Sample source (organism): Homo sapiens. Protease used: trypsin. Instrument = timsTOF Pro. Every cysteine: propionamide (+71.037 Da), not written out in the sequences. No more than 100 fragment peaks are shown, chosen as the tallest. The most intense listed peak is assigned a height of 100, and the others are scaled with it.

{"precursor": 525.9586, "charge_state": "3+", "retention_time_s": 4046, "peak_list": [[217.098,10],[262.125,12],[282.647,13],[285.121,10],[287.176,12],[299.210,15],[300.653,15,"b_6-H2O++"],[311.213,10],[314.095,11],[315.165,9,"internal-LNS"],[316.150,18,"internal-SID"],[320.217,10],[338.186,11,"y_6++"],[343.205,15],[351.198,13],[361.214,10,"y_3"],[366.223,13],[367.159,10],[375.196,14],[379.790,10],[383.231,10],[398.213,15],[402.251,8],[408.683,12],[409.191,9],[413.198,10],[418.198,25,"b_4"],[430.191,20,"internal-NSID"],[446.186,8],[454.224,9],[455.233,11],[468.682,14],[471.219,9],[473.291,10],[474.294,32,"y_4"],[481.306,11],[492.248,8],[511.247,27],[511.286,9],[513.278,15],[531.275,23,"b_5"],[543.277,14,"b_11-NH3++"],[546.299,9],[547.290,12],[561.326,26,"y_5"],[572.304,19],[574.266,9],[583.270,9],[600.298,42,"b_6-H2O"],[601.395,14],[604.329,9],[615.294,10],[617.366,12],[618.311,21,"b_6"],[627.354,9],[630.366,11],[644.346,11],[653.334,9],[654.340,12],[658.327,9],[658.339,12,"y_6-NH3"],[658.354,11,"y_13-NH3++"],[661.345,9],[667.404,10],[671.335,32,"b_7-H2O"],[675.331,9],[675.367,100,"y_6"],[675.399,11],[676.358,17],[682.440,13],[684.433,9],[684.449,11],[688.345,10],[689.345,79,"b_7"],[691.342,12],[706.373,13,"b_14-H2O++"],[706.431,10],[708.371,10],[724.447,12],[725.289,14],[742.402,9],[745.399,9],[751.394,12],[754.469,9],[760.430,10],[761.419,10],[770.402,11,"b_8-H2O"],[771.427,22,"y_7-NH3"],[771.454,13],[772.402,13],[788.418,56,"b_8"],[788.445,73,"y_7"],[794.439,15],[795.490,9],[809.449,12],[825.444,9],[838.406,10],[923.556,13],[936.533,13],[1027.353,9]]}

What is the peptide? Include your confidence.
* KDSSLSAVLNSIDVK	0.99

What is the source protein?
Ryanodine receptor 2 (RYR2, Q92736), residues 4690 to 4704.